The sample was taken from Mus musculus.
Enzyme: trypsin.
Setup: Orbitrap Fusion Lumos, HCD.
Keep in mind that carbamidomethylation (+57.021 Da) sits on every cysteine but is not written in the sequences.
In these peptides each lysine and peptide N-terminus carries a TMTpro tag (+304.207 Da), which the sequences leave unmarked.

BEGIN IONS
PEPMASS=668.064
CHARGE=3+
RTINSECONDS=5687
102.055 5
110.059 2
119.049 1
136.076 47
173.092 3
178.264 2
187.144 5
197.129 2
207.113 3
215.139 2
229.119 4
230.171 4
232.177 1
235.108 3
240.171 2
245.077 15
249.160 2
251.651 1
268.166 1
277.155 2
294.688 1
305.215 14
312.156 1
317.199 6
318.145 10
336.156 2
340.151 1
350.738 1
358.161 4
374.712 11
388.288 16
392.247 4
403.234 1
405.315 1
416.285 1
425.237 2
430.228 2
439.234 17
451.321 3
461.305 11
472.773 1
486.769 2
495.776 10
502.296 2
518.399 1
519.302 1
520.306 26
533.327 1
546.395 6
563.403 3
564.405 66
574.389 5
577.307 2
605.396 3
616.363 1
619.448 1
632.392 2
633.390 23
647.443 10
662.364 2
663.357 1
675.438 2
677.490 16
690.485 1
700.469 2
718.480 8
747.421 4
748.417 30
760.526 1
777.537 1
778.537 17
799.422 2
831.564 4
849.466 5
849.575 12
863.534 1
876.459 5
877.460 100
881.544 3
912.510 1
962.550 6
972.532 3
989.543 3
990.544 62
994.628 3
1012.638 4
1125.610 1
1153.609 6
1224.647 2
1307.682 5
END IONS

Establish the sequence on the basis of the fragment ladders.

The precursor is at m/z 668.064, its charge is 3+, and its neutral mass is 2001.170 Da.

Reading the y ions from the C-terminus, with water plus a proton (19.018) as the start:
y2 564.405: +545.387 = a gap consistent with K(+304.21) + L/I
y3 677.490: +113.085 = L/I
y4 778.537: +101.047 = T
y5 849.575: +71.038 = A
y6 1012.638: +163.063 = Y
Beyond the last y ion, up to the whole peptide (MH+): 989.54 = residues not identified by this step

b ladder from the N-terminus, baseline proton = 1.007:
b1 392.247: +391.240 = S with the terminal +304.21
b2 520.306: +128.059 = Q
b3 633.390: +113.084 = L/I
b4 748.417: +115.027 = D
b5 877.460: +129.043 = E
b6 990.544: +113.084 = L/I
b7 1153.609: +163.065 = Y
b8 1224.647: +71.038 = A

Together the steps give SQLDELYATL{545.387}, with each open stretch written as its mass. L = Leu or Ile.

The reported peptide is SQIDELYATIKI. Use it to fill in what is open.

The gap of 545.387 is K[TMTpro]I, calculated 545.386.
Total: 2001.164 Da calculated, 2001.170 Da from the precursor.

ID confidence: 99%
Peak assignments: y2 +KI 564.405, y3 +I 677.490, y4 +T 778.537, y5 +A 849.575, y6 +Y 1012.638, b1 +S 392.247, b2 +Q 520.306, b3 +I 633.390, b4 +D 748.417, b5 +E 877.460, b6 +L 990.544, b7 +Y 1153.609, b8 +A 1224.647, y2-18 546.395, y4-18 760.526, y5-18 831.564, y5-18^2 416.285, y6-18 994.628, b2-18 502.296, b3-17 616.363, b6-18 972.532, b9-18 1307.682, a3 605.396, a5 849.466, a6 962.550, a7 1125.610, internal AT 173.092, internal TI-28 187.144, internal TI-18 197.129, internal YA-28 207.113, internal TI 215.139, internal ID 229.119, internal YA 235.108, internal DE 245.077, internal LY-28 249.160, internal LY 277.155, internal YAT-18 318.145, internal YAT 336.156, internal IDE-18 340.151, internal IDE 358.161, internal TIK 647.443, internal ATIK 718.480, imm(E) 102.055, imm(Y) 136.076, intact tag 305.215